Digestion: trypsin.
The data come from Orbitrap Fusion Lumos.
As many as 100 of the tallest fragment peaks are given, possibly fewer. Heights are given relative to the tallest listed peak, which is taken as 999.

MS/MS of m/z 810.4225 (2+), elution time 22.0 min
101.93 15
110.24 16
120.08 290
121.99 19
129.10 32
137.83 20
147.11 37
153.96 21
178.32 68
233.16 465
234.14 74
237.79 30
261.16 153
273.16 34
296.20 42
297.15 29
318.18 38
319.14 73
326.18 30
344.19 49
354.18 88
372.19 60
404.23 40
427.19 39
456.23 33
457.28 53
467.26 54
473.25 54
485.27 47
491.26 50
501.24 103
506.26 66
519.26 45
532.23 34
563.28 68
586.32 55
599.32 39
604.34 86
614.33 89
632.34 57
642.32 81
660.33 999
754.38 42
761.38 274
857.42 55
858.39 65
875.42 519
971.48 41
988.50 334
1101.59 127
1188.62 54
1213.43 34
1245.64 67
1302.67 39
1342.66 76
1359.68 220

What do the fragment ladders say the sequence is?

A precursor at m/z 810.4225 with charge 2+ means a neutral mass of 1618.830 Da.

y-ion series, C-terminus onward, starting at 19.018 (water plus a proton):
y1 147.11: +128.09 = K
y2 234.14: +87.03 = S
y? 506.26: +272.12 = residues left unassigned
y? 563.28: +57.02 = G
y? 660.33: +97.05 = P
y? 761.38: +101.05 = T
y? 875.42: +114.04 = N
y? 988.50: +113.08 = L/I
y? 1101.59: +113.09 = L/I
y? 1188.62: +87.03 = S
y? 1245.64: +57.02 = G
y? 1302.67: +57.03 = G
y? 1359.68: +57.01 = G
Gap between the last y ion and the whole peptide (MH+): 260.16 = a gap that could be F + L/I

b ladder (N-terminus first), start = proton (1.007):
b2 261.16: +260.15 = a gap that could be F + L/I
b3 318.18: +57.02 = G
b? 519.26: +201.08 = a gap that could be N + S
b? 632.34: +113.08 = L/I

Putting the steps together: [260.15 Da]GGGSLLNTPG[272.12 Da]SK. This is not a full sequence. L is written for L/I.

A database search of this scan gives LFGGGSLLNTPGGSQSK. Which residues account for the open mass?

Gap 260.15 -> LF (260.152)
Gap 272.12 -> GSQ (272.112)
Whole peptide: calculated 1618.831 Da, measured 1618.830.

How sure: near certain
Explained peaks:
imm F	120.08
y1-H2O	129.10
y1	147.11
a2	233.16
y2	234.14
b2	261.16
b3	318.18
internal FGGG	319.14
y3-H2O	344.19
y8-H2O 2+	372.19
internal PGGSQ	427.19
a6	491.26
b6-H2O	501.24
y5	506.26
b6	519.26
y6	563.28
a7	604.34
b7-H2O	614.33
b7	632.34
y7-H2O	642.32
y7	660.33
y8	761.38
y9-NH3	858.39
y9	875.42
y10-NH3	971.48
y10	988.50
y11	1101.59
y12	1188.62
y13	1245.64
y14	1302.67
y15-NH3	1342.66
y15	1359.68